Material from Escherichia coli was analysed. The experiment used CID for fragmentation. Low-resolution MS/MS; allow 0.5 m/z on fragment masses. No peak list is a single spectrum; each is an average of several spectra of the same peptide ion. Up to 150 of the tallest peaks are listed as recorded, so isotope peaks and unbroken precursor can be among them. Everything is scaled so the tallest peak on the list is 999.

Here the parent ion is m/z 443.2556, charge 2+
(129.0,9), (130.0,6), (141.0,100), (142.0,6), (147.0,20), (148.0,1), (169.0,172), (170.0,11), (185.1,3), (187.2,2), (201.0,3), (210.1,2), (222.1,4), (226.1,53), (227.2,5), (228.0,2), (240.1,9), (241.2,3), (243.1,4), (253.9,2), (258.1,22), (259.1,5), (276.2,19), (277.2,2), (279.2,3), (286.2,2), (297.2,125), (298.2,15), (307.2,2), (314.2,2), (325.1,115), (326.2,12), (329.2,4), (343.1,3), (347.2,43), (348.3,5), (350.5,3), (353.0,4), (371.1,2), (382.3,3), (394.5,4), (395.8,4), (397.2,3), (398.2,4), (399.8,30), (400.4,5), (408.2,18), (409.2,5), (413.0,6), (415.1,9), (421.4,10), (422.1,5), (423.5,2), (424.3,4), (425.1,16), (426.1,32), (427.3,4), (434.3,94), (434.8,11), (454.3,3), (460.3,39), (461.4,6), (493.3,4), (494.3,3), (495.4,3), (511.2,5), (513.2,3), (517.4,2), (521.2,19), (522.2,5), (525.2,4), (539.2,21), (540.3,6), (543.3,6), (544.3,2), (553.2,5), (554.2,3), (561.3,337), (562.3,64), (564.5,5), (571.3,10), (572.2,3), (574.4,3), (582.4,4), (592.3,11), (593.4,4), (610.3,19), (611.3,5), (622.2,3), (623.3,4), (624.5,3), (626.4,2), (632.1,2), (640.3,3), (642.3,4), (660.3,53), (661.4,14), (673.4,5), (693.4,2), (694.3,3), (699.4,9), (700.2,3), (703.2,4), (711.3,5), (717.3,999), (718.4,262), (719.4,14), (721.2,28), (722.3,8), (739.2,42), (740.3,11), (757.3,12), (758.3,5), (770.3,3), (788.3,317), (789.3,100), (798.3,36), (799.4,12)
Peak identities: y1 +K at 147.0, y3 +AE at 347.2, y4 +L at 460.3, y5 +T at 561.3, y6 +V at 660.3, y7 +G at 717.3, y8 +A at 788.3, b2 +PA at 169.0, b3 +G at 226.1, b4 +V at 325.1, b5 +T at 426.1, b6 +L at 539.2, b8 +AE at 739.2, y2-H2O at 258.1, b8-H2O at 721.2, a2 at 141.0, a4 at 297.2, precursor-H2O^2 at 434.3, b5 M+1 at 427.3, y4 M+1 at 461.4, b6 M+1 at 540.3, y5 M+1 at 562.3, y6 M+1 at 661.4, y7 M+1 at 718.4, b8-H2O M+1 at 722.3, b8 M+1 at 740.3, y8 M+1 at 789.3
Sequence: PAGVTLAEK (firm)
Chemical formula: C39H68N10O13; Species: Escherichia coli; Residues whose order the peaks leave open: A7-E8